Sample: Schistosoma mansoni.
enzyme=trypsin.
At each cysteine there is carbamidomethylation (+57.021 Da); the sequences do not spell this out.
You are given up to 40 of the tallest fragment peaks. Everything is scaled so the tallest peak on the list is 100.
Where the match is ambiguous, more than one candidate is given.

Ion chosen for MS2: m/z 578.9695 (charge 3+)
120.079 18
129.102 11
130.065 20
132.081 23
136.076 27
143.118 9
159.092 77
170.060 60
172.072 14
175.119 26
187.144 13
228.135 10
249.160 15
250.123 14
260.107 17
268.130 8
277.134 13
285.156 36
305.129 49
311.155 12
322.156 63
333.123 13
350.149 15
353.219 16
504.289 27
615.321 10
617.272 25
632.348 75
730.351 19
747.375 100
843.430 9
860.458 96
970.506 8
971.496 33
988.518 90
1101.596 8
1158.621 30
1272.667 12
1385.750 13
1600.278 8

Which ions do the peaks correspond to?
y1 at 175.119 | y4 at 504.289 | y5 at 632.348 | y7 at 860.458 | y9 at 1101.596 | y10 at 1158.621 | y11 at 1272.667 | y12 at 1385.750 | b2 at 350.149 | b6 at 747.375 | b8 at 988.518 | y5-NH3 at 615.321 | y7-NH3 at 843.430 | b5-NH3 at 617.272 | b6-NH3 at 730.351 | b8-H2O at 970.506 | b8-NH3 at 971.496 | a2 at 322.156 | NG internal at 172.072 | LN internal at 228.135 | LNG internal at 285.156 | imm Y at 136.076 | imm W at 159.092

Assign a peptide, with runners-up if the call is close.
#1 WYLNGLQLDQSNKR [99%]

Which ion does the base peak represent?
The annotation at m/z 747.375 is b6, which stands for the first 6 residues (WYLNGL), charge 1+.